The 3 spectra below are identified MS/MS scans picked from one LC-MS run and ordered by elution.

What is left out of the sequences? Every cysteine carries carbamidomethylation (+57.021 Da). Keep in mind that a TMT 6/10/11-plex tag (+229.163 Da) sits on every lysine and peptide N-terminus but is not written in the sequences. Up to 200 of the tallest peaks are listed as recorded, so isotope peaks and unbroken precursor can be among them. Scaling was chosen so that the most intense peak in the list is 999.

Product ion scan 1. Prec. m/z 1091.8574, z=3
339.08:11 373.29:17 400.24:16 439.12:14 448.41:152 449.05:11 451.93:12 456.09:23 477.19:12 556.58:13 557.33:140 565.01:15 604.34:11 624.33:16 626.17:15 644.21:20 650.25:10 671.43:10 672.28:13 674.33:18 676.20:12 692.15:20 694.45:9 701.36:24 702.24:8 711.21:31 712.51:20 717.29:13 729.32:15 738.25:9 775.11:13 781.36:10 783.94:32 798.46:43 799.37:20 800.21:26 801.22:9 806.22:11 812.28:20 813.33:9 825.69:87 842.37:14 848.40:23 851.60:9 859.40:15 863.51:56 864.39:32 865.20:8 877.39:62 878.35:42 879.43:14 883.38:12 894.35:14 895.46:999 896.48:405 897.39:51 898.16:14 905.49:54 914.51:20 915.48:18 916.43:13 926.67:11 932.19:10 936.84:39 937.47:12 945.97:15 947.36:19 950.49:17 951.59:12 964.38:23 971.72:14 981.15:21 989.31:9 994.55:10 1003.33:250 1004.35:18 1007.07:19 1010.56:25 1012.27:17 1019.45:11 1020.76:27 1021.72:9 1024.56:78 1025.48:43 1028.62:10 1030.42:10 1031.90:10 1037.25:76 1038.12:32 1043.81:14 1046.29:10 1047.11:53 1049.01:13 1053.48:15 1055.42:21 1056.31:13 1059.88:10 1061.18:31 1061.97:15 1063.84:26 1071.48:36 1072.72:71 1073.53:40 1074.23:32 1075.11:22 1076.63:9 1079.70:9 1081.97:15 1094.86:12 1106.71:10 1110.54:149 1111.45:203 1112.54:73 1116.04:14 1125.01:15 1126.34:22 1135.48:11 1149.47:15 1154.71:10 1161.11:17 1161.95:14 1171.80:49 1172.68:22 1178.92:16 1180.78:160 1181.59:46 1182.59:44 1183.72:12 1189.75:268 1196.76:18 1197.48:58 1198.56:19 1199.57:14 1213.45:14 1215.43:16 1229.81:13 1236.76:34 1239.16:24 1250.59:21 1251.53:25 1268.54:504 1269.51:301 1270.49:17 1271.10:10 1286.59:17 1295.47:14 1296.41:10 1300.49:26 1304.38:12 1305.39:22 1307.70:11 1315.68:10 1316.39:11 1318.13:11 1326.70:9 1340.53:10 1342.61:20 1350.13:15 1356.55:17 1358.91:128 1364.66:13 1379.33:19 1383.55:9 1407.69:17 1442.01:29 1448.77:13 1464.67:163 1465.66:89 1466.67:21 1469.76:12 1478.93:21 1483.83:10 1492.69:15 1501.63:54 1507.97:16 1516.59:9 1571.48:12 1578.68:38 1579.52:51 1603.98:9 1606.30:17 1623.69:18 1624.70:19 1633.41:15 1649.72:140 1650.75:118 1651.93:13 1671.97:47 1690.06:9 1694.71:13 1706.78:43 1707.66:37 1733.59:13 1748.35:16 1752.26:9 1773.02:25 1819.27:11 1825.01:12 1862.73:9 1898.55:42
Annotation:
m/z 557.33: y5
m/z 644.21: y6 +S
m/z 701.36: y7 +G
m/z 798.46: y8 +P
m/z 895.46: y9 +P
m/z 448.41: y9 2+
m/z 1024.56: y10 +E
m/z 1111.45: y11 +S
m/z 783.94: y16 2+
m/z 1003.33: y21 2+
m/z 863.51: b5
m/z 1110.54: b7 +SC
m/z 1197.48: b8 +S
m/z 1268.54: b9 +A
m/z 1464.67: b11 +PV
m/z 1578.68: b12 +N
m/z 1649.72: b13 +A
m/z 1706.78: b14 +G
m/z 1189.75: b21 2+
m/z 1358.91: b25 2+
m/z 877.39: y9-H2O
m/z 1250.59: b9-H2O
m/z 1251.53: b9-NH3
m/z 1180.78: b21-H2O 2+
m/z 702.24: y7 isotope
m/z 799.37: y8 isotope
m/z 864.39: b5 isotope
m/z 878.35: y9-H2O isotope
m/z 896.48: y9 isotope
m/z 1025.48: y10 isotope
m/z 1112.54: y11 isotope
m/z 1198.56: b8 isotope
m/z 1269.51: b9 isotope
m/z 1650.75: b13 isotope
m/z 1707.66: b14 isotope
What it could be:
* LTCMQSCSAPVNAGPSSLASEPPGSPSTPR via the M+1 peak (0.98)
Calculated mass: 3271.5474 Da | Protein's organism: Homo sapiens | Observed mass: 3272.550 Da (M+1 peak) | Residues the ladder does not order: L1-Q5, S6-C7, P10-V11, P15-A19, P26-R30

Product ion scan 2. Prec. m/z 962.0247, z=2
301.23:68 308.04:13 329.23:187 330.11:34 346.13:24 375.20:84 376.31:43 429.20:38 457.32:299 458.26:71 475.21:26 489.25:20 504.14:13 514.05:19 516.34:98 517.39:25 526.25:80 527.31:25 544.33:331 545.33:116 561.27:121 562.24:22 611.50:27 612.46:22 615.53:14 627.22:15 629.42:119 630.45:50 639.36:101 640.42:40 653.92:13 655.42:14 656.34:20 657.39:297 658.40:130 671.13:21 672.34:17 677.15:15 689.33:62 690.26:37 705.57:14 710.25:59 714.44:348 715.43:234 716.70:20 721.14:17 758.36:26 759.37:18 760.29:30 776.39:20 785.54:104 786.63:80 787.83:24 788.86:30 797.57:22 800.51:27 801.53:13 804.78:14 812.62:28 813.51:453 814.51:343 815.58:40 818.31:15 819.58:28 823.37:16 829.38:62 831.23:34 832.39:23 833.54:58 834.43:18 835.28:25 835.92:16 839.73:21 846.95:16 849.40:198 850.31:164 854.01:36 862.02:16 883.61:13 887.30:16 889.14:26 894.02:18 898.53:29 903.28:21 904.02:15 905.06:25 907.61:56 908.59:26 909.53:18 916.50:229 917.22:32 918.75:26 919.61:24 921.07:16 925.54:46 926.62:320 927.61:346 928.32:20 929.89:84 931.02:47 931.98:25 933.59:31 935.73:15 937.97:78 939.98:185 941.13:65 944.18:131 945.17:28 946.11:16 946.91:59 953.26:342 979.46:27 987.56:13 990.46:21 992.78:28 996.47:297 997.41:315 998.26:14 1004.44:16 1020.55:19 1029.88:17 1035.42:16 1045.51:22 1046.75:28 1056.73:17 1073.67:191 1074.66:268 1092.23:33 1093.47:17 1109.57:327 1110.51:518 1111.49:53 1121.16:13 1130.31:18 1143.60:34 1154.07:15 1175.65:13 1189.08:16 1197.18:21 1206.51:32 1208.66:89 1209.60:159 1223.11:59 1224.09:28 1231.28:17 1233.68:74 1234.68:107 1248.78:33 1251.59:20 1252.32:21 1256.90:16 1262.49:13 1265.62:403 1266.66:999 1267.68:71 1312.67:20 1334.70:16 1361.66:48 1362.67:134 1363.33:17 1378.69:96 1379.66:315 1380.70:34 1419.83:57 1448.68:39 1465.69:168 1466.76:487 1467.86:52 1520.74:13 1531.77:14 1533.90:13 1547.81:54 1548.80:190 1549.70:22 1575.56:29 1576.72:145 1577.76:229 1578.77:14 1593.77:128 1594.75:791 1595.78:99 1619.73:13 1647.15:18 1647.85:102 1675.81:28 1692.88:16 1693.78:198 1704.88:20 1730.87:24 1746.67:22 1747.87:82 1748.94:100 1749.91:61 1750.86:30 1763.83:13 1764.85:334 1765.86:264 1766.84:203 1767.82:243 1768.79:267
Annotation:
m/z 375.20: y3 +VTR
m/z 561.27: y5 +GE
m/z 689.33: y6 +Q
m/z 849.40: y7 +C
m/z 996.47: y8 +F
m/z 1109.57: y9 +L
m/z 1208.66: y10 +V
m/z 1265.62: y11 +G
m/z 1378.69: y12 +L
m/z 1465.69: y13 +S
m/z 1593.77: y14 +Q
m/z 329.23: b1 +V
m/z 457.32: b2 +Q
m/z 544.33: b3 +S
m/z 657.39: b4 +L
m/z 714.44: b5 +G
m/z 813.51: b6 +V
m/z 926.62: b7 +L
m/z 1073.67: b8 +F
m/z 1233.68: b9 +C
m/z 1547.81: b12 +QGE
m/z 1747.87: b14 +VT
m/z 979.46: y8-NH3
m/z 1576.72: y14-NH3
m/z 526.25: b3-H2O
m/z 639.36: b4-H2O
m/z 1730.87: b14-NH3
m/z 301.23: a1
m/z 516.34: a3
m/z 629.42: a4
m/z 785.54: a6
m/z 458.26: b2 isotope
m/z 545.33: b3 isotope
m/z 562.24: y5 isotope
m/z 658.40: b4 isotope
m/z 1748.94: b14 isotope
What it could be:
* VQSLGVLFCQGEVTR via the M+1 peak (0.95)
Calculated mass: 1921.0294 Da | Protein's organism: Homo sapiens | Observed mass: 1922.035 Da (M+1 peak) | Residues the ladder does not order: G11-E12, V13-T14

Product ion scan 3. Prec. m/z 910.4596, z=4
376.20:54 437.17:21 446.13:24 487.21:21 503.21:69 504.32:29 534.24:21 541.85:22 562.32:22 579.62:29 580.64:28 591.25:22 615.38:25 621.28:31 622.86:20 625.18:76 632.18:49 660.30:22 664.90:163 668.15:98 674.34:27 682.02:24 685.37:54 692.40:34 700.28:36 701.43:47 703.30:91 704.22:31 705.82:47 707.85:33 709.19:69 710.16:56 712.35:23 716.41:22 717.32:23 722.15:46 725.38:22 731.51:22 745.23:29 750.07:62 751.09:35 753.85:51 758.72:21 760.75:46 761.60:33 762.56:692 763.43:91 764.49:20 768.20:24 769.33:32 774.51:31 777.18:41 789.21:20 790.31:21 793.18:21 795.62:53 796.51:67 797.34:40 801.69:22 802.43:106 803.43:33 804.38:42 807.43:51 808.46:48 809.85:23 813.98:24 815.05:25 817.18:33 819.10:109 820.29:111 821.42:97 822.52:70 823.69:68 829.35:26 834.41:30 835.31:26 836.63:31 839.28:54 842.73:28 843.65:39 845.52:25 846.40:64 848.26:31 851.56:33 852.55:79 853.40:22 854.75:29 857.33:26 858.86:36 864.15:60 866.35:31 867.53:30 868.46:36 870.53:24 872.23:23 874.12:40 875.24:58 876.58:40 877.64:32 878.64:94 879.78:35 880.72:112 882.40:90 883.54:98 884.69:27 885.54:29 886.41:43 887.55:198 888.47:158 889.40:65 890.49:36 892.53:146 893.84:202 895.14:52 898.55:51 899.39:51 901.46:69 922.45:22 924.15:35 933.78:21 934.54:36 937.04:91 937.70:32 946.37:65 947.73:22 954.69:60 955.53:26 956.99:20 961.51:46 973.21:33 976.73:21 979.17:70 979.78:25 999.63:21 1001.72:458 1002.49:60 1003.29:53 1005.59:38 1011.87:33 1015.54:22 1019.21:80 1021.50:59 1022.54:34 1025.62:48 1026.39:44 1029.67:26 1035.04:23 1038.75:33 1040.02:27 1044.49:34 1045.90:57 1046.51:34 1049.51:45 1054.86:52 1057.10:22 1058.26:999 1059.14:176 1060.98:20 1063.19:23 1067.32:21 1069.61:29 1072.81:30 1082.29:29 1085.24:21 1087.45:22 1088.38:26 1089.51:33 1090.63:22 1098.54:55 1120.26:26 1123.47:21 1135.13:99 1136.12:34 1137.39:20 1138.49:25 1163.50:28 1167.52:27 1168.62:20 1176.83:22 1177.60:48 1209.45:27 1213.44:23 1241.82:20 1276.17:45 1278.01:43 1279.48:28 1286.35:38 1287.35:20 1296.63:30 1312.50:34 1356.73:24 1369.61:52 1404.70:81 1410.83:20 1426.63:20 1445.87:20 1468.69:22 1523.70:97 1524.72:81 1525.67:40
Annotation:
m/z 503.21: y4
m/z 703.30: y6 +AE
m/z 802.43: y7 +V
m/z 901.46: y8 +V
m/z 1426.63: y13
m/z 1523.70: y14 +P
m/z 762.56: y14 2+
m/z 819.10: y15 2+ +L
m/z 883.54: y16 2+ +E
m/z 664.90: b10 2+
m/z 887.55: b14 2+
m/z 937.04: b15 2+ +V
m/z 1001.72: b16 2+ +E
m/z 1058.26: b17 2+ +L
m/z 1135.13: b19 2+ +PG
m/z 878.64: b14-H2O 2+
m/z 504.32: y4 isotope
m/z 704.22: y6 isotope
m/z 803.43: y7 isotope
m/z 1524.72: y14 isotope
What it could be:
* QAVMSAQHFVSTEQVELPGPGQWVVAECPAR via the M+1 peak (0.90)
Calculated mass: 3636.8020 Da | Protein's organism: Homo sapiens | Observed mass: 3637.809 Da (M+1 peak) | Residues the ladder does not order: Q1-V10, S11-Q14, P20-W23, A26-E27, C28-R31

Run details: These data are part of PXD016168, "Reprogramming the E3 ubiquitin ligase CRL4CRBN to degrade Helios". The specimen is from Homo sapiens. Experimental condition: run type: fraction series; strain: Jurkat; material: cells; health: T-cell acute lymphoblastic leukemia cell line; time: 4 hours; tmt channels: vehicle (DMSO) x3, ALV1 1 µM, ALV2 1 µM; fraction: 5. The protein sample was treated with trypsin for digestion. Which instrument and fragmentation? Orbitrap Fusion Lumos and CID. Fragment tolerance: 0.5 m/z.